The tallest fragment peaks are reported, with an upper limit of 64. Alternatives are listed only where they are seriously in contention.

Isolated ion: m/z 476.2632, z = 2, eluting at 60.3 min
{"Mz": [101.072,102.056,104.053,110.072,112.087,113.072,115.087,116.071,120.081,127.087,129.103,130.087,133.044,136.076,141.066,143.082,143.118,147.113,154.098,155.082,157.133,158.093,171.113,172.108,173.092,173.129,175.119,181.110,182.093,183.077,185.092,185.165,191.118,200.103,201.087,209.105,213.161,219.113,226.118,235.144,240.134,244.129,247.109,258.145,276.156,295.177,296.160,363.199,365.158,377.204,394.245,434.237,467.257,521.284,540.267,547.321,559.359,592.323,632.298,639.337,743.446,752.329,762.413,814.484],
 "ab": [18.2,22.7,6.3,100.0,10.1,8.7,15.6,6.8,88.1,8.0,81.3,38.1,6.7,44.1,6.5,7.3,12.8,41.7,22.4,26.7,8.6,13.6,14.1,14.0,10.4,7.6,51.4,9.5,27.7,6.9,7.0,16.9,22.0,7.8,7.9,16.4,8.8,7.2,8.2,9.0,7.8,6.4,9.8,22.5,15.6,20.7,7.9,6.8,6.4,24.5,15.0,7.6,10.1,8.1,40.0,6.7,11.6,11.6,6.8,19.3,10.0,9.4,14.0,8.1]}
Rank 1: QALVYTEK (confidence 99%)
Molecular formula: C43H70N10O14
Error: +4.8 ppm
Protein: Phenylacetic acid degradation protein paaN (paaN, A0ABR4RAE5)
Protein positions: 302-309
Measured neutral mass: 950.512 Da
Order not shown by the fragments: Q1-A2
Labelled peaks:
m/z 129.103: y1-H2O
m/z 136.076: imm. Y
m/z 147.113: y1
m/z 540.267: y4
m/z 130.087: y1-NH3
m/z 182.093: b2-H2O
m/z 377.204: y3
m/z 102.056: imm. E
m/z 258.145: y2-H2O
m/z 295.177: b3-H2O
m/z 639.337: y5
m/z 101.072: a1
m/z 276.156: y2
m/z 394.245: b4-H2O
m/z 172.108: a2
m/z 467.257: precursor-H2O^2+
m/z 296.160: b3-NH3
m/z 200.103: b2
m/z 183.077: b2-NH3

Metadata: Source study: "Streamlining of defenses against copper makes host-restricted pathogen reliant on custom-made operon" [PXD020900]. The sample was sourced from Bordetella bronchiseptica. The sample: material: cells; medium: Stainer-Scholte medium. Digestion: trypsin. Mass spectrometer: Q Exactive.